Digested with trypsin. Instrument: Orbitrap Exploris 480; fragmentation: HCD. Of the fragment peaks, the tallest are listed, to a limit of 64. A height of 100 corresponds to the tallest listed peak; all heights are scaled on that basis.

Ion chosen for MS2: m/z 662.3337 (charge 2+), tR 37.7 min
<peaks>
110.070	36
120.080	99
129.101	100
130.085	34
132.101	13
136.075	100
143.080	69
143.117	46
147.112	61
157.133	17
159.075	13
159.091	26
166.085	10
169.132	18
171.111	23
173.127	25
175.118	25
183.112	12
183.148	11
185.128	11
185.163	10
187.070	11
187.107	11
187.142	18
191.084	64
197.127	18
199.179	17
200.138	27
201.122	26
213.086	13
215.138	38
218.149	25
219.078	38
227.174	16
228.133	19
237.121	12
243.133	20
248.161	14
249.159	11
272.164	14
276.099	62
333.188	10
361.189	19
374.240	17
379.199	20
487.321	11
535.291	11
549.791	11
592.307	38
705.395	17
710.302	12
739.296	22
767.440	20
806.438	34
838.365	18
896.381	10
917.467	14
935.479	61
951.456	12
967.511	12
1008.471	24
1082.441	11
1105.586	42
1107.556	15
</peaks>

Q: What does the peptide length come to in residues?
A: Length: 13 residues.

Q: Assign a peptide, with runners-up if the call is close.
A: SMGIETLGGVMTK
Chance of being right: 0.99

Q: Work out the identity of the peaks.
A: y1-H2O at 129.101; y1-NH3 at 130.085; y1 at 147.112; a2 at 191.084; b2 at 219.078; int LGG at 228.133; y2 at 248.161; b3 at 276.099; y3-H2O at 361.189; y3 at 379.199; y5 at 535.291; y6 at 592.307; y7 at 705.395; y8 at 806.438; y9-H2O at 917.467; y9 at 935.479; y11 at 1105.586

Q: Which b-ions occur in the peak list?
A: b2 and b3.

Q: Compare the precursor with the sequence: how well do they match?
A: The calculated m/z is 662.3360, so the error is -3.4 ppm.

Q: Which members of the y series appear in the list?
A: y1, y2, y3, y5, y6, y7, y8, y9 and y11.